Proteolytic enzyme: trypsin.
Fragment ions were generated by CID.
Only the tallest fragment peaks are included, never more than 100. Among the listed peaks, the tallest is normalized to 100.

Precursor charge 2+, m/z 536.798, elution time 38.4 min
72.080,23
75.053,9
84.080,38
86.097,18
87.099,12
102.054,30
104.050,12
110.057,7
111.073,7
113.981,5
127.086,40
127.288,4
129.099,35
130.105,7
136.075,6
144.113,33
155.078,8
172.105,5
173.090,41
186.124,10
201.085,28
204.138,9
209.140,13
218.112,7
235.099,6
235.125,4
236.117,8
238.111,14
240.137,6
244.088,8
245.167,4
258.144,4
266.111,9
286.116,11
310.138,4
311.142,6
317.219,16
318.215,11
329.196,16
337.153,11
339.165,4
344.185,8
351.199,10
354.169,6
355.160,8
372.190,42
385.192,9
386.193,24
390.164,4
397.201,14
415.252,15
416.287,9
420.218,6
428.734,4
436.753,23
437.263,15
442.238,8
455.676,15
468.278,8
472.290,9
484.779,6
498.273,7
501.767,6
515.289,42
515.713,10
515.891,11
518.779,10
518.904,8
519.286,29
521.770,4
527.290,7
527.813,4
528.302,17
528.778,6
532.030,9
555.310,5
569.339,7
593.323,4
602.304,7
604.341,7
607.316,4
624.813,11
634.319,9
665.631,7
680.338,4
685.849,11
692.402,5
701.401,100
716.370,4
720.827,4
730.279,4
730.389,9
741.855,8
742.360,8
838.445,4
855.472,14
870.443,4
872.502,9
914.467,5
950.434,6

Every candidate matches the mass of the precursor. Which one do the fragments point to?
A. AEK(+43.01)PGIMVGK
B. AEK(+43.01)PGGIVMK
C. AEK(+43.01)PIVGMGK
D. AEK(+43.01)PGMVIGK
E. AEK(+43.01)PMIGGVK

Answer: D
How many b and y ions does each candidate match? 8 for A, 7 for B, 8 for C, 10 for D and 7 for E.

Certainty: probable, 90%
Peaks accounted for: 701.401: y(7); 372.190: b(3); 173.090: a(2); 84.080: immonium K-NH3; 102.054: immonium E; 201.085: b(2); 72.080: immonium V; 436.753: y(8)^2; 86.097: immonium L/I; 317.219: y(3); 855.472: y(8)-NH3; 104.050: immonium M; 186.124: y(2)-H2O; 351.199: y(7)^2; 416.287: y(4); 385.192: internal PGMV; 872.502: y(8); 204.138: y(2); 355.160: b(3)-NH3; 604.341: y(6); 498.273: internal PGMVI